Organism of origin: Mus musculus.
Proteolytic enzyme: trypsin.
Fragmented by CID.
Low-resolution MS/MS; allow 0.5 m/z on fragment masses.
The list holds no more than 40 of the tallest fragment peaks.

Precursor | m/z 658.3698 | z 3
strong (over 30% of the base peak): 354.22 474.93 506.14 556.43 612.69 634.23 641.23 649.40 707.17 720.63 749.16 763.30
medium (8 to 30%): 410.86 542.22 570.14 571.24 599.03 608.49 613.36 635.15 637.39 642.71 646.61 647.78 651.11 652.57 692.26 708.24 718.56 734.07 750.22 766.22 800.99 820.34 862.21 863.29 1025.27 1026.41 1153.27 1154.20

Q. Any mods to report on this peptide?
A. Yes, specifically a TMT 6/10/11-plex tag on the N-terminus.

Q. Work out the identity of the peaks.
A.
354.22	b4 2+
410.86	b5 2+
474.93	b6 2+
506.14	y4
542.22	a3
556.43	b7 2+
570.14	b3
571.24	b3 M+1
612.69	b8 2+
634.23	y10 2+
641.23	b9 2+
692.26	y5
707.17	b4
708.24	b4 M+1
734.07	b10 2+
749.16	y6
750.22	y6 M+1
766.22	y12 2+
820.34	b5
862.21	y7
1025.27	y8
1153.27	y9

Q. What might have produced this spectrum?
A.
1. [TMT6plex]-IVQHLQYIGWPAYR | high, 99%

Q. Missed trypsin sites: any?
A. No missed sites.